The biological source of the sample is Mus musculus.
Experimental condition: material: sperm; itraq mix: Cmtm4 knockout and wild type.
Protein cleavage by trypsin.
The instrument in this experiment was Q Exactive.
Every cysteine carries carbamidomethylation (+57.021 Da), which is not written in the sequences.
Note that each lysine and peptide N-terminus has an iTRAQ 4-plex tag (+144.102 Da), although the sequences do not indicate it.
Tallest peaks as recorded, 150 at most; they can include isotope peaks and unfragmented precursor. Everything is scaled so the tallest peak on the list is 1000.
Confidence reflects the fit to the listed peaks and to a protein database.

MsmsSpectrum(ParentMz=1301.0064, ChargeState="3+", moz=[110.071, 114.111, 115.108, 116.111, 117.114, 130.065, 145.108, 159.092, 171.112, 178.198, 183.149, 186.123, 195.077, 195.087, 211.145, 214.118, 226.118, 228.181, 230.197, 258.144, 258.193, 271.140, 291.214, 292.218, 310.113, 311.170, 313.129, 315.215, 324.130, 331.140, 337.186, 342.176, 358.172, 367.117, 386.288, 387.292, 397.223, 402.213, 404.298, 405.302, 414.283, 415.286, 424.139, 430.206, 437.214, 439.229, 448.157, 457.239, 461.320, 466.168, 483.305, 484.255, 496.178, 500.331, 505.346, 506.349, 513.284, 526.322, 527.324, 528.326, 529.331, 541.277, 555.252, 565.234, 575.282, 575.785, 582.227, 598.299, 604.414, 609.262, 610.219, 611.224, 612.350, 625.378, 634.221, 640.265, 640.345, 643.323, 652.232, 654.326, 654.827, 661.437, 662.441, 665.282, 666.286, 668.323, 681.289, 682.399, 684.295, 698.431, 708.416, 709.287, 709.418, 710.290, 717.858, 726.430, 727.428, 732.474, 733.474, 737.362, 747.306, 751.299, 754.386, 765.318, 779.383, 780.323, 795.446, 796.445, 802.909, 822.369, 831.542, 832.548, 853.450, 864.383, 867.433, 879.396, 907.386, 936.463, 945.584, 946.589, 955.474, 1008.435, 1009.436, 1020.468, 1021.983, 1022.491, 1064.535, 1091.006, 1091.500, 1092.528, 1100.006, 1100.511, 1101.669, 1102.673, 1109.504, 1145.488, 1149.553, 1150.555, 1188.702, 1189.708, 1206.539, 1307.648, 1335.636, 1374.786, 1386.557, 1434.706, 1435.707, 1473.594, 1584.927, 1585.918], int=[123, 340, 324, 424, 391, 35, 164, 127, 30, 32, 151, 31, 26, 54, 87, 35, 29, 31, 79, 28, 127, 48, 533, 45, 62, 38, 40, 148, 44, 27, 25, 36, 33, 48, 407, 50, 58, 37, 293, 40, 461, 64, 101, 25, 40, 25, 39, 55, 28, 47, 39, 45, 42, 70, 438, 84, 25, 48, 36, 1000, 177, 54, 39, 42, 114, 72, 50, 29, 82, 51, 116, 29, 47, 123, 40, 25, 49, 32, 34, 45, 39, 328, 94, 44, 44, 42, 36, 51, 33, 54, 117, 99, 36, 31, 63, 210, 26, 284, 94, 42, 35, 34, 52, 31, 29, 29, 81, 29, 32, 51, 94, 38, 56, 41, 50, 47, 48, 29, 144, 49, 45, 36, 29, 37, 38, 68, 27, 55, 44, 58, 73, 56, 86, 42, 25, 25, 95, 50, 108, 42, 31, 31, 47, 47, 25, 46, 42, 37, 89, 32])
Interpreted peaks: none made
Match: unidentified
Precursor neutral mass: 3899.997 Da